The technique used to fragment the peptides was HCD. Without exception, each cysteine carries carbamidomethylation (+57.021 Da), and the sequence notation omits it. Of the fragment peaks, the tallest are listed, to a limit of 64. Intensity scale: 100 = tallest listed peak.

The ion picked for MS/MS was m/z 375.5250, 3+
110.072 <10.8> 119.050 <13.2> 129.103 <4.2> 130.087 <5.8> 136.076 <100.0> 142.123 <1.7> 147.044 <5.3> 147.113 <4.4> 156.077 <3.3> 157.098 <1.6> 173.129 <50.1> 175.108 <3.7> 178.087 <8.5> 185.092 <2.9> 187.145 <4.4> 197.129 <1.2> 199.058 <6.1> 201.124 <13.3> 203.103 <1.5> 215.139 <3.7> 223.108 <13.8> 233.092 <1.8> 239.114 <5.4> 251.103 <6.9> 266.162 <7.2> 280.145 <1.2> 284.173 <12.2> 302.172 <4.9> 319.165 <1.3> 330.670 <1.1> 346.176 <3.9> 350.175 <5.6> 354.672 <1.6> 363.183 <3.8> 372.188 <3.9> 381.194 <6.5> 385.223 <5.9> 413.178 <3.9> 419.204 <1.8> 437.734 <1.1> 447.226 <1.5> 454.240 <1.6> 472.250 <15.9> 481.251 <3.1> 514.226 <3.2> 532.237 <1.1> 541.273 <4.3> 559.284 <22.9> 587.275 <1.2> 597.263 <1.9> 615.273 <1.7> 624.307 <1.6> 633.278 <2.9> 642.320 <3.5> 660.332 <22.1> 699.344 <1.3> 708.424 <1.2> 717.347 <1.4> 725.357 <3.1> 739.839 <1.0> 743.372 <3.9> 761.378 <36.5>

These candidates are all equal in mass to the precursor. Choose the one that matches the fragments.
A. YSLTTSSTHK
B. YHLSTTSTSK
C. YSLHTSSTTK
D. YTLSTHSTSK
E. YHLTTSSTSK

The answer is A. Matched b and y ions: 13 for A, 2 for B, 7 for C, 6 for D and 2 for E.

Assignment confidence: confident
Assigned peaks:
147.113	y1
284.173	y2
385.223	y3
472.250	y4
559.284	y5
280.145	y5++
660.332	y6
330.670	y6++
761.378	y7
381.194	y7++
437.734	y8++
481.251	y9++
251.103	b2
129.103	y1-H2O
130.087	y1-NH3
266.162	y2-H2O
454.240	y4-H2O
541.273	y5-H2O
642.320	y6-H2O
743.372	y7-H2O
372.188	y7-H2O++
233.092	b2-H2O
346.176	b3-H2O
447.226	b4-H2O
223.108	a2
173.129	int(SL-CO)
175.108	int(TT-CO)
185.092	int(TT-H2O)
187.145	int(LT-CO)
197.129	int(LT-H2O)
201.124	int(SL)
203.103	int(TT)
215.139	int(LT)
239.114	int(TH)
302.172	int(SLT)
413.178	int(SSTH)
110.072	H immonium
136.076	Y immonium